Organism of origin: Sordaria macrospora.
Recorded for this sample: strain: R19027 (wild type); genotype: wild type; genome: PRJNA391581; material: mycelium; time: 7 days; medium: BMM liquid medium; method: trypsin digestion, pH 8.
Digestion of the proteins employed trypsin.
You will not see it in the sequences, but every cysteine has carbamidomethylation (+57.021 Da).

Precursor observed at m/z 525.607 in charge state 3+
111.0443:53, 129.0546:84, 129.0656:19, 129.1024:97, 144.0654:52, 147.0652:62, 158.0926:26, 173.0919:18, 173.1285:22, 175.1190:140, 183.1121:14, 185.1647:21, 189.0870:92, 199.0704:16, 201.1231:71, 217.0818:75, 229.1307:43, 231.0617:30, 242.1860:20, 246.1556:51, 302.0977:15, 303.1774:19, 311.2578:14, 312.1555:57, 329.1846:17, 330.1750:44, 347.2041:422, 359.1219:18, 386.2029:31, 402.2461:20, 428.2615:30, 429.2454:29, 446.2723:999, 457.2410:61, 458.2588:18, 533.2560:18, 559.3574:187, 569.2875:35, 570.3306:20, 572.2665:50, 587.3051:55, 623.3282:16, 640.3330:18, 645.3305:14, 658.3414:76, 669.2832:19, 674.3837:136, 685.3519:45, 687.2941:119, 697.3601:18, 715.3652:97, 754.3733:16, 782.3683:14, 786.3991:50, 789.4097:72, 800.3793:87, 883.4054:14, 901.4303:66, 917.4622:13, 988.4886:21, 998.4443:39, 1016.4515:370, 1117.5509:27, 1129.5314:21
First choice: DTIKEAGADDIVTAR - 99%
Modified residues: none | Elemental formula: C65H111N19O26 | Calculated monoisotopic mass: 1573.7948 Da | Matched intensity: 80% | Cleavages seen: 13 of 14 | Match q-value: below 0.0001 | Protein match: Peptide hydrolase (SMACR_01126, A0A8S8ZU21) | Residues: 150-164 | Species: Sordaria macrospora | Measured neutral mass: 1573.799 Da | Stretches of unproven order: D1-T2
Annotation: internal AG at 129.07; y1-NH3 at 158.09; internal TA at 173.09; internal VT-CO at 173.13; y1 at 175.12; internal VT-H2O at 183.11; a2 at 189.09; b2-H2O at 199.07; internal VT at 201.12; b2 at 217.08; y2-NH3 at 229.13; internal DD at 231.06; internal IK at 242.19; y2 at 246.16; internal ADD at 302.10; b3-H2O at 312.16; y6-NH3++ at 329.18; y3-NH3 at 330.18; y3 at 347.20; internal GADD at 359.12; y7-H2O++ at 386.20; y4-H2O at 428.26; y4-NH3 at 429.25; y4 at 446.27; b4 at 458.26; y5 at 559.36; b5-H2O at 569.29; b5 at 587.31; y12++ at 623.33; b6-H2O at 640.33; b6 at 658.34; y6 at 674.38; b7-H2O at 697.36; b7 at 715.37; b8 at 786.40; y7 at 789.41; b9-H2O at 883.41; b9 at 901.43; y9 at 917.46; b10-H2O at 998.44; b10 at 1016.45; y11 at 1117.55; b11 at 1129.53